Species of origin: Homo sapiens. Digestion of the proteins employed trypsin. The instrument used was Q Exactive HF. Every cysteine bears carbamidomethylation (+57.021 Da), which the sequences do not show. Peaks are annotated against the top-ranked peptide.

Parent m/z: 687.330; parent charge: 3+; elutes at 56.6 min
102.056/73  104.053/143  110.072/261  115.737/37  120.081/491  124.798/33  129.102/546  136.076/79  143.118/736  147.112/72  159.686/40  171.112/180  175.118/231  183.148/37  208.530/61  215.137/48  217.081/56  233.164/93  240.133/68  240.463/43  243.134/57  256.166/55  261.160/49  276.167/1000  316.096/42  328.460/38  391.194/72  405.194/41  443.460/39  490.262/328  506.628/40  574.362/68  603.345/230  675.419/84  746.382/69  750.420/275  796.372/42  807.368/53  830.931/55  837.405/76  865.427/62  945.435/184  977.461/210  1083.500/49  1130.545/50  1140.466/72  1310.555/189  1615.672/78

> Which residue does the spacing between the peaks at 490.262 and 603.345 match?
The gap is 113.083, which matches leucine or isoleucine (L/I), residue mass 113.084.

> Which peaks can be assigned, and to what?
[(276.167, "y2"), (143.118, "a2"), (120.081, "imm(F)"), (490.262, "y4"), (750.420, "y6"), (175.118, "y1"), (603.345, "y5"), (977.461, "b9"), (1310.555, "b12"), (945.435, "y16²⁺"), (171.112, "b2"), (104.053, "imm(M)"), (233.164, "internal-FI-CO"), (837.405, "y14²⁺"), (102.056, "imm(E)"), (391.194, "y3"), (240.133, "b3-H2O"), (865.427, "y7"), (217.081, "internal-SE"), (261.160, "internal-FI"), (1083.500, "y9")]

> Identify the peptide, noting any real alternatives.
- GLSEGRTFEMSDFIVDTR	almost certain

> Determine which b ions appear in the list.
b2, b9 and b12.

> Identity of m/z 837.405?
Assignment for m/z 837.405: y14²⁺, i.e. the last 14 residues (GRTFEMSDFIVDTR), charge 2+.

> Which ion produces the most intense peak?
m/z 276.167 is labelled y2, which refers to the last 2 residues (TR), charge 1+.